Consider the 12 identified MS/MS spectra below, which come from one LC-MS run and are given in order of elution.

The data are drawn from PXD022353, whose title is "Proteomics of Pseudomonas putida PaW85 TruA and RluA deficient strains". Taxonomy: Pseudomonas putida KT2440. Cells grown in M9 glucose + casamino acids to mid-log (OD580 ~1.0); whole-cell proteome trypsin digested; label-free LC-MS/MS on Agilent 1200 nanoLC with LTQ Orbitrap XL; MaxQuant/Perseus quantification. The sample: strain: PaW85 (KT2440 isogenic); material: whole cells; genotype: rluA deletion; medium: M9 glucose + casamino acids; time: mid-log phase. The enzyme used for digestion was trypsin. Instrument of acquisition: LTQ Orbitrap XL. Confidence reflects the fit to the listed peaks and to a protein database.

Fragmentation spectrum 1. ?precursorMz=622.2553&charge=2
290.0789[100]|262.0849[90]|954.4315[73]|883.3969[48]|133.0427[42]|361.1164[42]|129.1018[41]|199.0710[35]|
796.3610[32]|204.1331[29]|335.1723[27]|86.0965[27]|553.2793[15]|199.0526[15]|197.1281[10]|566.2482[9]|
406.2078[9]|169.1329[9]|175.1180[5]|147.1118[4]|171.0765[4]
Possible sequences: {"C(cam)EASGADFAMGK": 0.99}
Molecular formula: C50H78N14O19S2; Theoretical neutral mass: 1242.5009 Da; From protein: Lipoprotein (PP_2462, Q88K30); Protein positions: 60-71
Peaks accounted for:
- 129.10: y1-18
- 133.04: a1
- 147.11: y1
- 204.13: y2
- 262.08: a2
- 290.08: b2
- 335.17: y3
- 361.12: b3
- 406.21: y4
- 553.28: y5
- 796.36: y8
- 883.40: y9
- 954.43: y10

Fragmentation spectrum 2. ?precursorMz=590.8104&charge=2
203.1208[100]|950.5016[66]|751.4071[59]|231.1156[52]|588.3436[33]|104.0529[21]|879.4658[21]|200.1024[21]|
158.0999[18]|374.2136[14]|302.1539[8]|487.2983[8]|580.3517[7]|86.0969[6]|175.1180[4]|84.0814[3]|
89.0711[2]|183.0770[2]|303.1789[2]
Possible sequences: {"MVAQYTIAGAR": 0.99}
Molecular formula: C51H85N15O15S; Theoretical neutral mass: 1179.6070 Da; From protein: NH(3)-dependent NAD(+) synthetase (nadE, Q88DF6); Protein positions: 150-160
Peaks accounted for:
- 86.10: immonium L/I
- 104.05: immonium M
- 175.12: y1
- 200.10: AQ internal
- 203.12: a2
- 231.12: b2
- 302.15: b3
- 303.18: y3
- 374.21: y4
- 487.30: y5
- 588.34: y6
- 751.41: y7
- 879.47: y8
- 950.50: y9

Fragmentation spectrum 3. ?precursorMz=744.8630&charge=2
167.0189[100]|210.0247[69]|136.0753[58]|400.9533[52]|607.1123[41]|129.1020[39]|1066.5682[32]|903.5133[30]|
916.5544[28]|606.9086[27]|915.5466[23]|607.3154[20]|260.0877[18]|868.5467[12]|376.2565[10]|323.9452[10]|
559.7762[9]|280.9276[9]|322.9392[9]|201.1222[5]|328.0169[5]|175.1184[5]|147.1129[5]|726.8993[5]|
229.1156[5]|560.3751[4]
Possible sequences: {"DGSYYDVEAIKTK": 0.99}
Molecular formula: C66H101N15O24; Theoretical neutral mass: 1487.7144 Da; From protein: Lipoprotein (PP_5710, A0A140FWR3); Protein positions: 181-193
Peaks accounted for:
- 129.10: y1-18
- 136.08: immonium Y
- 147.11: y1
- 260.09: b3
- 376.26: y3
- 560.38: y5
- 903.51: y8
- 1066.57: y9

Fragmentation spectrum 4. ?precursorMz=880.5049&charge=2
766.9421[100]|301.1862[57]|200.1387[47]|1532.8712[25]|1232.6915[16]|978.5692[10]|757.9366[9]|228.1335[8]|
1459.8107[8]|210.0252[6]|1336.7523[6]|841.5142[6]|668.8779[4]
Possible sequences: {"NIPVGSTIHGIELKPGK": 0.90}
Molecular formula: C79H134N22O23; Theoretical neutral mass: 1758.9992 Da; From protein: Large ribosomal subunit protein uL2 (rplB, Q88QN2); Protein positions: 135-151
Peaks accounted for:
- 200.14: a2
- 228.13: b2
- 301.19: y3
- 668.88: y13^2
- 757.94: y15-18^2
- 766.94: y15^2
- 841.51: y8
- 978.57: y9
- 1336.75: y13
- 1459.81: b14
- 1532.87: y15

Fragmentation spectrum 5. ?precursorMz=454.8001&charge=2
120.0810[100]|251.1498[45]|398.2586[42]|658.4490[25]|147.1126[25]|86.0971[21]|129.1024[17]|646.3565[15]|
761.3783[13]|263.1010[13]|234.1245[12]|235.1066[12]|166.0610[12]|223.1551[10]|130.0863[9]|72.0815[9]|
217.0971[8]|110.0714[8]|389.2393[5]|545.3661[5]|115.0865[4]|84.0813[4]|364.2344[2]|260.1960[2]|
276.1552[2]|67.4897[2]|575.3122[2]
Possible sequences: {"LHLALTLK": 0.99}
Molecular formula: C43H77N11O10; Theoretical neutral mass: 907.5855 Da; From protein: Energy-dependent translational throttle protein EttA (ettA, Q88Q24); Protein positions: 453-460
Peaks accounted for:
- 84.08: immonium K-17
- 86.10: immonium L/I
- 110.07: immonium H
- 129.10: y1-18
- 130.09: y1-17
- 147.11: y1
- 223.16: a2
- 251.15: b2
- 260.20: y2
- 364.23: b3
- 398.26: y7^2
- 545.37: y5
- 658.45: y6

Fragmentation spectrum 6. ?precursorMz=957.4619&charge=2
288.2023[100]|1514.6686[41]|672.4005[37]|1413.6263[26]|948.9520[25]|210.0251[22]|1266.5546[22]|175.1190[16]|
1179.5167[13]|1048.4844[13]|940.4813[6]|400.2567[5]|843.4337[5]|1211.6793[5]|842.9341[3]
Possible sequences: {"KATVTFSMNNSEMNAIR": 0.90}
Molecular formula: C79H132N24O27S2; Theoretical neutral mass: 1912.9135 Da; From protein: Inactive transglutaminase fused to 7 transmembrane helices (PP_2331, Q88KF9); Protein positions: 269-285
Peaks accounted for:
- 175.12: y1
- 288.20: y2
- 400.26: b4
- 948.95: parent-17^2
- 1048.48: y9
- 1179.52: y10
- 1266.55: y11
- 1413.63: y12
- 1514.67: y13

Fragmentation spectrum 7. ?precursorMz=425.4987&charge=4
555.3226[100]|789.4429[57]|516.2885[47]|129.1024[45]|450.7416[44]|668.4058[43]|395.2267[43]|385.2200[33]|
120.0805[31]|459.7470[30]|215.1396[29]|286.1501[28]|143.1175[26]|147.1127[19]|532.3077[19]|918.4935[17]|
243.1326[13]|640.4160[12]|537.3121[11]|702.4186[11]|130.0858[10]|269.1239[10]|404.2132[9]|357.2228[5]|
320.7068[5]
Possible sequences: {"ERVLGLIESGIKEGAK": 0.99}
Molecular formula: C74H131N21O24; Theoretical neutral mass: 1697.9676 Da; From protein: methylmalonate-semialdehyde dehydrogenase (CoA acylating) (mmsA-II, Q88E01); Protein positions: 340-355
Peaks accounted for:
- 129.10: y1-18
- 130.09: y1-17
- 147.11: y1
- 215.14: IE-28 internal
- 243.13: IE internal
- 269.12: b2-17
- 286.15: b2
- 357.22: a3
- 385.22: b3
- 395.23: y8^2
- 404.21: y4
- 450.74: y9-18^2
- 459.75: y9^2
- 516.29: y10^2
- 532.31: y5
- 537.31: b5-18
- 555.32: b5
- 640.42: a6
- 668.41: b6
- 702.42: y7
- 789.44: y8
- 918.49: y9

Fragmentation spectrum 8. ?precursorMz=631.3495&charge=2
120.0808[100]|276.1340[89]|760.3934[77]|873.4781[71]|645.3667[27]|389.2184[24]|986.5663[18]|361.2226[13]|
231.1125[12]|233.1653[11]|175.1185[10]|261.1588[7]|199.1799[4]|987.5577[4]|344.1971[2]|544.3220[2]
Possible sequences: {"GAFLIDTNGVVR": 0.99}
Molecular formula: C56H92N16O17; Theoretical neutral mass: 1260.6826 Da; From protein: Thioredoxin peroxidase (tsaA, Q88NW9); Protein positions: 127-138
Peaks accounted for:
- 120.08: immonium F
- 175.12: y1
- 233.17: FL-28 internal
- 261.16: FL internal
- 276.13: b3
- 361.22: a4
- 389.22: b4
- 544.32: y5
- 645.37: y6
- 760.39: y7
- 873.48: y8
- 986.57: y9

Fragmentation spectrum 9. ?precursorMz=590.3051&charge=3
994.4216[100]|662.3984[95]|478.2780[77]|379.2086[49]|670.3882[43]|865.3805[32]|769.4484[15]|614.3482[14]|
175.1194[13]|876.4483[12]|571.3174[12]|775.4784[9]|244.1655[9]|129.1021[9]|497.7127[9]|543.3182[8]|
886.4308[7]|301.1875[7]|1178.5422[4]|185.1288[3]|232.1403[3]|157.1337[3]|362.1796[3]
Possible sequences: {"AVEHANGGEEIALVFGR": 0.99}
Molecular formula: C77H121N23O25; Theoretical neutral mass: 1767.8904 Da; From protein: tRNA (cytidine/uridine-2'-O-)-methyltransferase TrmJ (trmJ, Q88PL1); Protein positions: 100-116
Peaks accounted for:
- 157.13: IA-28 internal
- 175.12: y1
- 185.13: IA internal
- 232.14: y2
- 362.18: y3-17
- 379.21: y3
- 478.28: y4
- 497.71: b10^2
- 662.40: y6
- 775.48: y7
- 865.38: b9
- 994.42: b10
- 1178.54: b12

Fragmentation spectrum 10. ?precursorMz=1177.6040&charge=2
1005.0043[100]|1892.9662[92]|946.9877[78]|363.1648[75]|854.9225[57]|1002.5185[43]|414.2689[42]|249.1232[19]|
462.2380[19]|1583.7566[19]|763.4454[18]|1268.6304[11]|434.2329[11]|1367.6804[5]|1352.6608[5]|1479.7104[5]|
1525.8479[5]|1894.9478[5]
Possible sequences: {"TFNVPVITDVHEPYQAEPVAK": 0.90}
Molecular formula: C108H164N26O33; Theoretical neutral mass: 2353.1954 Da; From protein: 2-dehydro-3-deoxyphosphooctonate aldolase 1 (kdsA1, Q88MG0); Protein positions: 87-107
Peaks accounted for:
- 249.12: b2
- 363.16: b3
- 414.27: y4
- 462.24: b4
- 946.99: y17^2
- 1002.52: y9
- 1268.63: y11
- 1352.66: b12
- 1367.68: y12
- 1583.76: y14
- 1892.97: y17

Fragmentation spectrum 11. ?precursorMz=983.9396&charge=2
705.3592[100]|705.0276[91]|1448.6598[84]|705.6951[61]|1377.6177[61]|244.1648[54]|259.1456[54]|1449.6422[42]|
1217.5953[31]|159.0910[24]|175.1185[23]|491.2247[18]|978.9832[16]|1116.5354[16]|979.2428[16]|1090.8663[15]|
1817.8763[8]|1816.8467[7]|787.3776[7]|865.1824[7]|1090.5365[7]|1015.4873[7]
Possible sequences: {"STSGWAC(cam)TTDIEDDLAPK": 0.90}
Molecular formula: C82H127N21O33S; Theoretical neutral mass: 1965.8626 Da; From protein: Pilin (pilA, Q88Q62); Protein positions: 114-131
Peaks accounted for:
- 159.09: immonium W
- 244.16: y2
- 787.38: y7
- 1015.49: y9
- 1116.54: y10
- 1217.60: y11
- 1377.62: y12
- 1448.66: y13

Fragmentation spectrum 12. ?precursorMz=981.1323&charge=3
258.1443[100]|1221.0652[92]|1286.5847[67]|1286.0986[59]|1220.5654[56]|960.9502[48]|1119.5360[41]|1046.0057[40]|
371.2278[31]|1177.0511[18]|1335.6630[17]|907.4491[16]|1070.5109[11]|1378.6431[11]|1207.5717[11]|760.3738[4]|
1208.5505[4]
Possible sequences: {"SVALMSDFGIGANIDDKHYFGVNWER": 0.90}
Molecular formula: C132H193N35O40S; Theoretical neutral mass: 2940.3865 Da; From protein: Proline--tRNA ligase (proS, Q88NK2); Protein positions: 350-375
Peaks accounted for:
- 258.14: b3
- 371.23: b4
- 760.37: y6
- 907.45: y7
- 960.95: y16^2
- 1046.01: y18^2
- 1070.51: y8
- 1119.54: y19^2
- 1177.05: y20^2
- 1207.57: y9
- 1220.57: y21^2
- 1221.07: y21^2+i
- 1286.10: y22^2
- 1335.66: y10